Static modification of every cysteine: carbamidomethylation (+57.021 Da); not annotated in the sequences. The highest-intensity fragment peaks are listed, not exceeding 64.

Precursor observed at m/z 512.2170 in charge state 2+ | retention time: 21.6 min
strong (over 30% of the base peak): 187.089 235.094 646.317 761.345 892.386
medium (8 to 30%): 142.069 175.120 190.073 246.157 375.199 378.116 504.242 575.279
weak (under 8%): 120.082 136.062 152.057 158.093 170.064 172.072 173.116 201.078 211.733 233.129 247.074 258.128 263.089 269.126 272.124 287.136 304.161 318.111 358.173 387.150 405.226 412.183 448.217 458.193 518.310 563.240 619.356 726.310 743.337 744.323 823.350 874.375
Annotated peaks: 175.120 = y1+ | 304.161 = y2+ | 375.199 = y3+ | 504.242 = y4+ | 575.279 = y5+ | 646.317 = y6+ | 761.345 = y7+ | 892.386 = y8+ | 263.089 = b2+ | 378.116 = b3+ | 158.093 = y1-NH3+ | 287.136 = y2-NH3+ | 358.173 = y3-NH3+ | 743.337 = y7-H2O+ | 744.323 = y7-NH3+ | 874.375 = y8-H2O+ | 235.094 = a2+ | 247.074 = internal MD | 272.124 = internal AAE | 318.111 = internal MDA | 387.150 = internal DAAE
Interpretation: MMDAAEAER (prob. 99%)
PTMs: none; Elemental formula: C39H66N12O16S2; Calculated monoisotopic mass: 1022.4161 Da; Error: +3.3 ppm; Intensity explained: 69%; Cleavages seen: 8 of 8; Source protein: enoyl-CoA hydratase (BruAb1_2157, Q57A82); Organism: Brucella abortus; Order taken from the database: none

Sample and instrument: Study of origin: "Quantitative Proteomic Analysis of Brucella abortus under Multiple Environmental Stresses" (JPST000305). The sample was obtained from Brucella abortus. The sample: strain: 104-M; material: cells. The peptides result from digestion with trypsin. The instrument used was Q Exactive.